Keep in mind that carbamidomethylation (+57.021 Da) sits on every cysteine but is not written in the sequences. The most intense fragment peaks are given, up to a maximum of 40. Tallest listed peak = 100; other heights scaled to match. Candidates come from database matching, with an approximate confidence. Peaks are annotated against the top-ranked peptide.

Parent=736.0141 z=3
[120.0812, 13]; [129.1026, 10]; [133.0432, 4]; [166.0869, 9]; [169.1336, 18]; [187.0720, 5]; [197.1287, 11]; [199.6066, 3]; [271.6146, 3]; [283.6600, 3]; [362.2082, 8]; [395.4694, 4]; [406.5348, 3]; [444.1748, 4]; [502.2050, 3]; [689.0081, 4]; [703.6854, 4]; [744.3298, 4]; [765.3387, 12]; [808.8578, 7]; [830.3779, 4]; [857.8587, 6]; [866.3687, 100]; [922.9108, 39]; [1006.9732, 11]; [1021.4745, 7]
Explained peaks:
m/z 166.09: y1 +F
m/z 362.21: y3 +PV
m/z 187.07: b2 +DA
m/z 744.33: b7
m/z 765.34: b14²⁺
m/z 808.86: b15²⁺ +S
m/z 866.37: b16²⁺ +D
m/z 922.91: b17²⁺ +L
m/z 857.86: b16-NH3²⁺
m/z 169.13: int(PV-CO)
m/z 197.13: int(PV)
m/z 120.08: imm F
Possible sequences: {"DAATRNDSNAQRNDSDLPVF": "strong"}
Modifications: none | Chemical formula: C89H140N30O36 | Error: +7.2 ppm | Explained intensity: 78% | Cleavages seen: 7 of 19 | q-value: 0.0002 | Source protein: Protein purity of essence (LOC113494523, A0A7E5VK81) | Measured neutral mass: 2205.020 Da | Stretches of unproven order: D1-A2, A3-D7, S8-D14, P18-V19

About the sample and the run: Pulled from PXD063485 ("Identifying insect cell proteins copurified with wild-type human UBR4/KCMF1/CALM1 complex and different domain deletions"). The sample originates from Trichoplusia ni. Sample conditions: strain: High Five cells; material: purified recombinant human UBR4/KCMF1/CALM1 complex with copurified insect proteins; extract: HisTrap affinity and size-exclusion purification. Enzyme used for proteolysis: Asp-N. Instrument and fragmentation method: Orbitrap Exploris 480, HCD.